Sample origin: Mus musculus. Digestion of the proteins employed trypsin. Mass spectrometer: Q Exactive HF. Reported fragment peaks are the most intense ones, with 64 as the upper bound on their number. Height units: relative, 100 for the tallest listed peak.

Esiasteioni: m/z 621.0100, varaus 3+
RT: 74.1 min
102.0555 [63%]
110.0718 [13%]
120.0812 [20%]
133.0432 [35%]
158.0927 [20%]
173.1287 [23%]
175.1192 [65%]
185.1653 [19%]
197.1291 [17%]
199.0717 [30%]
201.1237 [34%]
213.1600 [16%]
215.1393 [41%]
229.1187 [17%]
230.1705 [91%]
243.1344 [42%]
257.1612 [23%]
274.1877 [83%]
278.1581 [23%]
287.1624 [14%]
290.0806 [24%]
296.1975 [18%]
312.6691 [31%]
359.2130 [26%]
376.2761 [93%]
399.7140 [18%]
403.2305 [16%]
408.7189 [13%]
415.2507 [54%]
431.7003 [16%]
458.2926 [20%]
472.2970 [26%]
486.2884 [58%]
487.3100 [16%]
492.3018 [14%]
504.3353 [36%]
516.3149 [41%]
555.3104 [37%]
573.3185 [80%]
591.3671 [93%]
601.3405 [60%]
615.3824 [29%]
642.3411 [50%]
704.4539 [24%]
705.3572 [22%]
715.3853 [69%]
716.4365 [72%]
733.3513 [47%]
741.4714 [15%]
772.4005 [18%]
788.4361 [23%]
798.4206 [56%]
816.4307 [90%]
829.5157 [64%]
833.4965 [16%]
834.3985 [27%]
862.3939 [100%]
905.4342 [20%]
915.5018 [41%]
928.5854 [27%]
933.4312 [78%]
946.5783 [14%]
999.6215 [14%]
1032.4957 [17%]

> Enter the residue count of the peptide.
The peptide has 15 residues.

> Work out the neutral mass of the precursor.
1860.008 Da, calculated as (m/z − 1.00728) × 3.

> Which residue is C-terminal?
R, arginine.

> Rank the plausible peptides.
[TMT6plex]-GQASC[Carbamidomethyl]EAVLTVLEVR (confidence 0.99)

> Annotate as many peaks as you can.
b6 at 862.3939, cleaved tag at 230.1705, y2 at 274.1877, b4 at 573.3185, b7 at 933.4312, y6 at 716.4365, y1 at 175.1192, y7 at 829.5157, imm. E at 102.0555, b3 at 486.2884, b2 at 415.2507, b5 at 733.3513, int. LE at 243.1344, y4 at 516.3149, int. LT at 215.1393, b4-H2O at 555.3104, imm. C(cam) at 133.0432, int. TV at 201.1237, y5 at 615.3824, a6 at 834.3985, y8 at 928.5854, int. C[Carbamidomethyl]E at 290.0806, y2-NH3 at 257.1612, int. TV-CO at 173.1287, a5 at 705.3572, y1-NH3 at 158.0927, a3 at 458.2926, a7 at 905.4342, int. VL-CO at 185.1653, b8 at 1032.4957, int. EV at 229.1187, int. LT-H2O at 197.1291, y3 at 403.2305, int. VL at 213.1600, y9 at 999.6215